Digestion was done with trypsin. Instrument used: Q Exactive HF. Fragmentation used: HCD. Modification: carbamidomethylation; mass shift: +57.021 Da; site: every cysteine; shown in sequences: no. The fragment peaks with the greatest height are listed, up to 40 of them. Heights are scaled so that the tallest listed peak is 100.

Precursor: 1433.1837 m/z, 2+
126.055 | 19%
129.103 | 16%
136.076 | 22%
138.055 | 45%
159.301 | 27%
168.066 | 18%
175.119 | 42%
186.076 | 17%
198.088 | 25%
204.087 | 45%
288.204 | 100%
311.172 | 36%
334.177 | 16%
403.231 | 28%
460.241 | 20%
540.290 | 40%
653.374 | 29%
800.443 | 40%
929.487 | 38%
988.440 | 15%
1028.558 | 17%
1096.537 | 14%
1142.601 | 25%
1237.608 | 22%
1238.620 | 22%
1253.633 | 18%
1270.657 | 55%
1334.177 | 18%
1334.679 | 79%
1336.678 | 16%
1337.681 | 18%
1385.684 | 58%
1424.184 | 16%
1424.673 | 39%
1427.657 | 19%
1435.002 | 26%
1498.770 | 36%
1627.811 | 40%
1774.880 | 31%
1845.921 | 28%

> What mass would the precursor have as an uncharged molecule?
2864.353 Da, found by subtracting 1.00728 from the m/z and multiplying the difference by 2.

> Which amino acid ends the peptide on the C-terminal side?
R, that is, arginine.

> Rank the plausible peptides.
#1 YGLAGANDEEAFEIDQNVEFLHDIR, 99%

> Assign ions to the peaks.
imm. Y 136.076 | y1 175.119 | y2 288.204 | b3 334.177 | y3 403.231 | y4 540.290 | y5 653.374 | y6 800.443 | y7 929.487 | y8 1028.558 | y9 1142.601 | y10-NH3 1253.633 | y10 1270.657 | y11 1385.684 | parent-NH3++ 1424.673 | y12 1498.770 | y13 1627.811 | y14 1774.880 | y15 1845.921

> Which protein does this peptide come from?
glutathione transferase (692631, Q7Z1E3), residues 75 to 99.

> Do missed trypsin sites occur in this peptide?
None present.

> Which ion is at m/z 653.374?
Assignment for m/z 653.374: y5, i.e. the last 5 residues (LHDIR), charge 1+.

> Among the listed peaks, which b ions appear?
b3.